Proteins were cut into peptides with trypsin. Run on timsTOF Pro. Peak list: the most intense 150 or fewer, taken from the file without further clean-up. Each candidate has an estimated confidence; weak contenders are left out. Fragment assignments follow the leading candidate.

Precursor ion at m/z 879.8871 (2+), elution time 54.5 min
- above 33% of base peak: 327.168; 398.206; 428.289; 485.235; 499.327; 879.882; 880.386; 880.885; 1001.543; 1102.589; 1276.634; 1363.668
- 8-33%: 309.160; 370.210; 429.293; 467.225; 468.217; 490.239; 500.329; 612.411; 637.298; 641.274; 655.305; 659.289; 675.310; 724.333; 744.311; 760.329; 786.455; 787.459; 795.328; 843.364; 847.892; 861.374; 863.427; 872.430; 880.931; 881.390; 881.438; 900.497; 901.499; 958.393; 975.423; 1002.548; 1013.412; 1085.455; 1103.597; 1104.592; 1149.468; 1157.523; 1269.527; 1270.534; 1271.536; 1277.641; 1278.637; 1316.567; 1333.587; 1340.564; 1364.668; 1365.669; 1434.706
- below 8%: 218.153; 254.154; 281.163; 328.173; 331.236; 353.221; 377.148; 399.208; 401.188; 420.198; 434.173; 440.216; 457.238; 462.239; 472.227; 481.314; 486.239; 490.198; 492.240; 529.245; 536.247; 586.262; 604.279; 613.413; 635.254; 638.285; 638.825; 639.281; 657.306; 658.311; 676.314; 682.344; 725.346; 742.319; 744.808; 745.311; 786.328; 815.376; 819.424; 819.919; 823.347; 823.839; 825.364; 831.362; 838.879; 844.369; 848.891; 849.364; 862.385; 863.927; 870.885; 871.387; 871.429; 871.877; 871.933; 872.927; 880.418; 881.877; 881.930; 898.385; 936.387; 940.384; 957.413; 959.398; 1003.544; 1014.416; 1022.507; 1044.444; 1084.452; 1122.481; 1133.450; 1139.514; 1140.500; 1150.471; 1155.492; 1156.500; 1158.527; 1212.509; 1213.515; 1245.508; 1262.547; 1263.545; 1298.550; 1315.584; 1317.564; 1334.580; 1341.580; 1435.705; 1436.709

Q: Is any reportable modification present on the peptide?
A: Yes. To report: oxidation on M4 and propionamide on C11.

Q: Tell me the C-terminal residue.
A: It is arginine (R).

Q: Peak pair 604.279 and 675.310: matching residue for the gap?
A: The peaks are 71.031 apart, matching alanine (A) with residue mass 71.037.

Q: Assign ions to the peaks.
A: y(4) = 637.298 | y(5) = 724.333 | y(6) = 898.385 | y(7) = 1013.412 | y(8) = 1084.452 | y(9) = 1155.492 | y(10) = 1212.509 | y(12) = 1340.564 | y(13)(2+) = 744.311 | y(15)(2+) = 823.347 | b(5) = 490.239 | b(7) = 604.279 | b(8) = 675.310 | b(10) = 861.374 | b(13) = 1269.527 | y(14)-NH3(2+) = 786.328 | b(3)-H2O = 254.154 | b(4)-H2O = 401.188 | b(5)-H2O = 472.227 | b(6)-H2O = 529.245 | b(7)-H2O = 586.262 | b(8)-H2O = 657.306 | b(10)-H2O = 843.364 | a(5) = 462.239 | p-H2O(2+) = 870.885 | p(2+) = 879.882 | b(8)-H2O M+1 = 658.311 | b(8) M+1 = 676.314 | y(13)(2+) M+1 = 744.808 | y(13)(2+) M+2 = 745.311 | b(10)-H2O M+1 = 844.369 | b(10) M+1 = 862.385 | p-H2O(2+) M+1 = 871.387 | p(2+) M+1 = 880.386 | p(2+) M+2 = 880.885 | p(2+) M+3 = 881.390 | y(7) M+1 = 1014.416 | y(8) M+1 = 1085.455 | y(9) M+1 = 1156.500 | y(10) M+1 = 1213.515 | b(13) M+1 = 1270.534 | b(13) M+2 = 1271.536

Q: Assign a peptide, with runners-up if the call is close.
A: LGTM(+15.99)AGGAADC(+71.04)SFWER
Certainty: 99%

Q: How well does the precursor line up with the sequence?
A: The mass error is +5.4 ppm, as the calculated m/z is 879.8823.

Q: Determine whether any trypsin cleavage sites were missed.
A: No missed cleavages.

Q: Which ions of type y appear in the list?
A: y4, y5, y6, y7, y8, y9, y10, y12, y13 and y15.

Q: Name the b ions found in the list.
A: b5, b7, b8, b10 and b13.